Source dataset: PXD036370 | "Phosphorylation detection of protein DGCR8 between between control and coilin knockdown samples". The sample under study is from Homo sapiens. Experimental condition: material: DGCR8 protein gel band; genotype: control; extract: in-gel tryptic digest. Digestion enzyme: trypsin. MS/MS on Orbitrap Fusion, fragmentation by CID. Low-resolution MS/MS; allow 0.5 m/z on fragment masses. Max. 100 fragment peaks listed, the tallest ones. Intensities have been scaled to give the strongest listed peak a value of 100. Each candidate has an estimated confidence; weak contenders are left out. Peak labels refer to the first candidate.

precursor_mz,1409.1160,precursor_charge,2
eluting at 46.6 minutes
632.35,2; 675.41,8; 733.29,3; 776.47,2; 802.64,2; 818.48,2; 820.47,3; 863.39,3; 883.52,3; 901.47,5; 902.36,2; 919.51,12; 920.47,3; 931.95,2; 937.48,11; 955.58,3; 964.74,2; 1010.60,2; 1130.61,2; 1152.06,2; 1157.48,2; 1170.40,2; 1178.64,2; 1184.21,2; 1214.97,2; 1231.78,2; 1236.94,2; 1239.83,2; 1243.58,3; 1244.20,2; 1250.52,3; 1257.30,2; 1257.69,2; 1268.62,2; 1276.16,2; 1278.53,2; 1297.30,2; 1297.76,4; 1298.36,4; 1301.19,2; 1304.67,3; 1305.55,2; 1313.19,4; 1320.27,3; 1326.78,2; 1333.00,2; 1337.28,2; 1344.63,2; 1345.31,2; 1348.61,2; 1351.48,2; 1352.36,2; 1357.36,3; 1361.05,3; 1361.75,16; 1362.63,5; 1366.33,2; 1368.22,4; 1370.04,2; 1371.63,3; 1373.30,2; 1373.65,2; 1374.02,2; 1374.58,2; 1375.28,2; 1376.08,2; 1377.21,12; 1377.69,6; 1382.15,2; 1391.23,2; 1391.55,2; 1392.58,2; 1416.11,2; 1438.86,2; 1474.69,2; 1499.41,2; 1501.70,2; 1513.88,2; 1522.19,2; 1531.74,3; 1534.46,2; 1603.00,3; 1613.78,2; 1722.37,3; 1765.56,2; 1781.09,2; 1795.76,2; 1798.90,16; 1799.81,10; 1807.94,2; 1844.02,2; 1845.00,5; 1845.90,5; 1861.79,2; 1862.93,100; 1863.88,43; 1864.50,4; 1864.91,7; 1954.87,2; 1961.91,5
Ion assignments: y6 = 675.41, y7 = 776.47, y8 = 863.39, y11 = 1304.67, y12 = 1361.75, y14 = 1531.74, y16++ = 883.52, y17 = 1862.93, y18 = 1961.91, b10 = 955.58, b18 = 1807.94, b19 = 1954.87, y17-H2O = 1845.00, b10-H2O = 937.48, b13-H2O = 1268.62, y11 isotope = 1305.55, y12 isotope = 1362.63, y17 isotope = 1863.88
Match: SSASSTFTSVPSM(ox)GIGMM(diox)FSTPTDNTK, long shot; else SSASSTFTSVPSM(ox)GIGM(diox)MFSTPTDNTK, long shot
These differ only in where the modification sits.
Neutral mass: 2816.217 Da